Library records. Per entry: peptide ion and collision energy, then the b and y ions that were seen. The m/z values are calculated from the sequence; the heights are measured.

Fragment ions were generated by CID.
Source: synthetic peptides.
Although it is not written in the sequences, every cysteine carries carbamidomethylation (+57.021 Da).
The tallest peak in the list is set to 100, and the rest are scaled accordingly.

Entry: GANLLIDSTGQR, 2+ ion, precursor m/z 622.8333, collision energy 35
175.119	1	y1+
243.109	4	b3+
303.178	6	y2+
332.156	1	y6++
356.193	15	b4+
360.199	27	y3+
445.241	1	y8++
461.247	17	y4+
469.277	48	b5+
501.783	1	y9++
548.279	26	y5+
558.804	7	y10++
582.361	50	b6+
594.323	1	y11++
663.306	77	y6+
697.388	18	b7+
776.390	100	y7+
784.420	11	b8+
885.468	13	b9+
889.474	38	y8+
942.489	4	b10+
1002.558	3	y9+
1070.548	7	b11+
1116.601	1	y10+

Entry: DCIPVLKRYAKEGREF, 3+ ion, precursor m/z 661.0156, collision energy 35
226.119	2	y3++
276.065	48	b2+
295.129	1	y2+
319.151	1	y5++
383.198	2	y6++
389.149	8	b3+
418.717	1	y7++
451.230	2	y3+
486.202	3	b4+
491.779	5	b8++
500.248	2	y8++
508.251	17	y4+
573.310	6	b9++
578.299	23	y9++
585.270	8	b5+
637.294	14	y5+
642.346	35	y10++
672.876	5	b11++
698.888	25	y11++
737.398	6	b12++
748.423	26	y12++
765.389	9	y6+
826.449	4	b7+
836.426	5	y7+
853.491	100	y14++
933.506	2	y15++
982.550	1	b8+
999.489	4	y8+
1145.614	1	b9+
1155.591	1	y9+
1344.746	1	b11+

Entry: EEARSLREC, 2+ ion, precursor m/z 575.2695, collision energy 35
179.048	3	y1+
259.092	2	b2+
308.091	2	y2+
410.708	2	y6++
421.728	5	b7++
446.227	100	y7++
464.192	2	y3+
486.231	13	b4+
486.249	13	b8++
510.748	19	y8++
664.308	9	y5+
686.347	2	b6+
820.409	1	y6+
1020.489	1	y8+

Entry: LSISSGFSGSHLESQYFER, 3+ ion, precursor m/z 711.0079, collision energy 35
201.123	1	b2+
226.119	3	y3++
304.162	4	y2+
307.650	2	y4++
314.207	3	b3+
401.239	7	b4+
415.196	1	y6++
451.230	4	y3+
488.271	8	b5+
536.259	5	y8++
545.293	4	b6+
587.299	5	b12++
604.788	8	y9++
614.293	5	y4+
648.304	4	y10++
651.820	16	b13++
676.815	22	y11++
692.361	31	b7+
695.336	11	b14++
720.331	14	y12++
742.352	5	y5+
759.365	3	b15++
779.393	3	b8+
793.865	19	y13++
822.376	76	y14++
829.384	11	y6+
836.415	8	b9+
840.897	4	b16++
865.892	81	y15++
909.408	97	y16++
914.431	3	b17++
923.447	3	b10+
965.950	100	y17++
978.952	4	b18++
1071.510	2	y8+
1173.590	1	b12+
1208.569	2	y9+
1302.632	1	b13+
1586.723	1	y13+
1643.745	1	y14+